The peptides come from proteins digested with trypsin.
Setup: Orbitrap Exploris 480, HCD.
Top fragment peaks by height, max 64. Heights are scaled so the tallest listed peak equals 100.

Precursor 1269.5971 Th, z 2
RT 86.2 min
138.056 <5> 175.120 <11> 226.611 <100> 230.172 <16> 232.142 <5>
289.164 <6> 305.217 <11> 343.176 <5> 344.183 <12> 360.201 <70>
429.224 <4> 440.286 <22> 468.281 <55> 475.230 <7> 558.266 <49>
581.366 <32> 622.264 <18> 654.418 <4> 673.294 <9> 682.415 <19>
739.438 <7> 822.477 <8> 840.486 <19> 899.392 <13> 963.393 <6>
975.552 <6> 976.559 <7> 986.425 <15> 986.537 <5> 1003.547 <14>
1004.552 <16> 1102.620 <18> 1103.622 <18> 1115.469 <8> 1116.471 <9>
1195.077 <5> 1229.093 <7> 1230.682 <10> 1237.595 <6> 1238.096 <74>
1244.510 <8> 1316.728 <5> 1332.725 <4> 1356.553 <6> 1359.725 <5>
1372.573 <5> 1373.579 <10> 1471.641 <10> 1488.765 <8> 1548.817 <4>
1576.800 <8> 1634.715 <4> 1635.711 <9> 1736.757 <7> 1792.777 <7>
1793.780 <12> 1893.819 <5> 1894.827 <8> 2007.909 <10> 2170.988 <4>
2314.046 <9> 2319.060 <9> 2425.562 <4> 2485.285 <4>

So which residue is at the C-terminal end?
Arginine (R)

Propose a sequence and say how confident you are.
[TMTpro]-YLTGTYVQEESPEDM[Oxidation]DAGGR, probability 99%

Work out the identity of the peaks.
175.120,y1+
232.142,y2+
289.164,y3+
305.217,intact tag
343.176,y4-NH3+
360.201,y4+
440.286,a1+
468.281,b1+
475.230,y5+
558.266,y6-CH4SO+
581.366,b2+
622.264,y6+
654.418,a3+
673.294,y7-CH4SO+
682.415,b3+
739.438,b4+
822.477,b5-H2O+
840.486,b5+
899.392,y9-CH4SO+
963.393,y9+
975.552,a6+
976.559,a6+ M+1
986.425,y10-CH4SO+
1003.547,b6+
1004.552,b6+ M+1
1102.620,b7+
1103.622,b7+ M+1
1115.469,y11-CH4SO+
1116.471,y11-CH4SO+ M+1
1230.682,b8+
1237.595,prec-CH4SO++
1244.510,y12-CH4SO+
1359.725,b9+
1372.573,y13-CH4SO+
1471.641,y14-CH4SO+
1488.765,b10+
1634.715,y15-CH4SO+
1792.777,y17-CH4SO+
1793.780,y17-CH4SO+ M+1
1893.819,y18-CH4SO+
1894.827,y18-CH4SO+ M+1

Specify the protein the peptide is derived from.
Arf-GAP with GTPase, ANK repeat and PH domain-containing protein 1 (Agap1, E9Q3K3), residues 339 to 358.

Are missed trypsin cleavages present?
There are none.

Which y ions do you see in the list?
y1, y2, y3, y4, y5, y6 and y9.